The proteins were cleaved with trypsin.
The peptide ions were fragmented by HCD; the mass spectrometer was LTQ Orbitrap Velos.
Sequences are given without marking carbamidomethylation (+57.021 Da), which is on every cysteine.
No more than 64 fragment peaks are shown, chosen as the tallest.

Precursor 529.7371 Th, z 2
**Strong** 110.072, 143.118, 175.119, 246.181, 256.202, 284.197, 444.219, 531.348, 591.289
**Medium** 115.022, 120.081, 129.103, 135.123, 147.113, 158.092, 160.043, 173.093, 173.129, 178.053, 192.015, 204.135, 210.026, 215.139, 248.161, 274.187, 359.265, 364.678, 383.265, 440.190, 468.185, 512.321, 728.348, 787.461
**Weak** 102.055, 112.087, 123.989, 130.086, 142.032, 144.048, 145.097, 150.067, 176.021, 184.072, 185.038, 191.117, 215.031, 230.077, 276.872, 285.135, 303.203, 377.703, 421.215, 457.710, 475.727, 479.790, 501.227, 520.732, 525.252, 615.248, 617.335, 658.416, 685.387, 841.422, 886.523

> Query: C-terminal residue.
Arginine, R.

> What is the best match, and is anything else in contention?
GSGEHFGPDR (confident, 99%)

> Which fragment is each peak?
  102.055 Imm-E
  110.072 Imm-H
  112.087 Imm-R-NH3
  120.081 Imm-F
  158.092 y1-NH3
  175.119 y1
  184.072 b3-H2O
  364.678 y6++
  440.190 a5
  444.219 y4
  457.710 y8++
  468.185 b5
  501.227 y9++
  520.732 parent-H2O++
  591.289 y5
  615.248 b6
  728.348 y6

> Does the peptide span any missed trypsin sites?
No missed sites.